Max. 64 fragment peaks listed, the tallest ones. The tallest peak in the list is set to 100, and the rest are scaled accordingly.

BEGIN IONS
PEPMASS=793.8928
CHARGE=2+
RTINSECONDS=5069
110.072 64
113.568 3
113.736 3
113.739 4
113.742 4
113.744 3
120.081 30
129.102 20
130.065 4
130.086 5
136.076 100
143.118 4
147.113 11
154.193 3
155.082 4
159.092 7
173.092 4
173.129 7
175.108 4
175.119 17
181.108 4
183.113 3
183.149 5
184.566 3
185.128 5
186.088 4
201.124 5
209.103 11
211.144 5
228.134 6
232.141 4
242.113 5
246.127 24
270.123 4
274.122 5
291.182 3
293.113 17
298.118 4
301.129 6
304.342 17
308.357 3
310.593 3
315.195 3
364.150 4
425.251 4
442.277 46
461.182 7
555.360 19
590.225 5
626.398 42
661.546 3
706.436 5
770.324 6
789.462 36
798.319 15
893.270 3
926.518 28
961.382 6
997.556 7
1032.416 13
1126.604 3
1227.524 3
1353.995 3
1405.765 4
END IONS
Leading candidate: [Gln->pyro-Glu]-QWYEAHYALPLGR [very high]
Modified residues: cyclisation to pyroglutamate on the N-terminus
Monoisotopic mass: 1585.7678 Da
Measured neutral mass: 1585.771 Da
Order not shown by the fragments: Q1-W2, P10-L11
Fragment matches: Imm-Y = 136.076, Imm-H = 110.072, y4 = 442.277, y6 = 626.398, y7 = 789.462, y8 = 926.518, y5 = 555.360, y1 = 175.119, YE internal = 293.113, b6 = 798.319, b8 = 1032.416, AH internal = 209.103, b3 = 461.182, Imm-W = 159.092, y9 = 997.556, a6 = 770.324, HY internal = 301.129, b7 = 961.382, LP-CO internal = 183.149, b4 = 590.225, LP internal = 211.144, AL internal = 185.128, YEA internal = 364.150, y2 = 232.141, AH-CO internal = 181.108, a2 = 270.123, y4-NH3 = 425.251, b2 = 298.118, y10 = 1126.604

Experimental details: The proteins underwent trypsin digestion. Tandem mass spectra were obtained on Q Exactive.